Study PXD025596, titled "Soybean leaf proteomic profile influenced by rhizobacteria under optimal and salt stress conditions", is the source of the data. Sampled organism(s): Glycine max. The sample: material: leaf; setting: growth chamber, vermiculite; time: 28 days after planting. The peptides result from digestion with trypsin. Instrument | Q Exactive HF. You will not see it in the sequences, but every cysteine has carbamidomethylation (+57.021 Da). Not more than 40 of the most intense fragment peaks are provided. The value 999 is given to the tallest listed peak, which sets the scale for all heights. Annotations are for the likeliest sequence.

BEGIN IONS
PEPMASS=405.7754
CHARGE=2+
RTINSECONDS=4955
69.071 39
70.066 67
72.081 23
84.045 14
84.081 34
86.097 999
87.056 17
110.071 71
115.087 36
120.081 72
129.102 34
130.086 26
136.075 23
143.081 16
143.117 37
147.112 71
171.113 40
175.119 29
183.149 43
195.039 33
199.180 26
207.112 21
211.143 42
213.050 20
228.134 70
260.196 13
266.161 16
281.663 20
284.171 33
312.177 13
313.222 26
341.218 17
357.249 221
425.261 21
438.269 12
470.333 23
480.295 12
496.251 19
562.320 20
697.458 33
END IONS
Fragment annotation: 70.07: immonium P | 84.08: immonium K-NH3 | 86.10: immonium L/I | 129.10: y1-H2O | 130.09: y1-NH3 | 143.12: a2 | 147.11: y1 | 171.11: b2 | 183.15: internal IP-CO | 211.14: internal IP | 228.13: b3 | 260.20: y2 | 313.22: a4 | 341.22: b4 | 357.25: y3 | 470.33: y4 | 697.46: y7
What it could be:
- IGGIIPIK (99%)
Formula: C39H71N9O9; Monoisotopic mass: 809.5375 Da; Precursor mass error: -1.5 ppm; Cleavages seen: 7 of 7; Measured neutral mass: 809.536 Da; Stretches of unproven order: none